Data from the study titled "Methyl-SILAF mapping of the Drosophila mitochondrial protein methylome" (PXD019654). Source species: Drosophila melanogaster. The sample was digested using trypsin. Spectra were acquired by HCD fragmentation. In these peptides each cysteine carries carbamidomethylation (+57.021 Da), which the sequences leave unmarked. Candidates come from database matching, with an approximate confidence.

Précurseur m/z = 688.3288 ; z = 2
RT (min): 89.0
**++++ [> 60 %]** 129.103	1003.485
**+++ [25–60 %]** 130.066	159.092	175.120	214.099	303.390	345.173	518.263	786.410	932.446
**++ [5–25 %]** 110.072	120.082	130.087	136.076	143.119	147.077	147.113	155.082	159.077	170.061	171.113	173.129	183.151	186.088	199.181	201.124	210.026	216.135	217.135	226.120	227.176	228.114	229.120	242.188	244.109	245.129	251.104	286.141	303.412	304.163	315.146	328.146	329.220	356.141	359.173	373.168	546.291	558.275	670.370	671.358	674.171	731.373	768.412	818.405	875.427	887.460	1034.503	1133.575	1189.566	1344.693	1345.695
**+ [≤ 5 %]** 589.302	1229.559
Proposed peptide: WWAGGSGQLEER
How sure: secure, 99%
Runners-up: none close
Calculated monoisotopic mass: 1374.6317 Da
Error: +8.3 ppm
Share of listed intensity explained: 34%
Bond coverage: 9 of 11
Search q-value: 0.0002
From protein: Acyl-coenzyme A oxidase (Dmel\CG4586, Q9W3U0)
Protein positions: 24-35
Organism: Drosophila melanogaster
Measured neutral mass: 1374.643 Da
Order not shown by the fragments: G7-Q8, L9-E10
Identified fragments:
- W immonium, 159.092
- y1, 175.120
- int AGG, 186.088
- y2, 304.163
- int WAG, 315.146
- a2, 345.173
- b2, 373.168
- y4, 546.291
- y6, 731.373
- y7, 818.405
- y8, 875.427
- y9, 932.446
- y10, 1003.485
- y11, 1189.566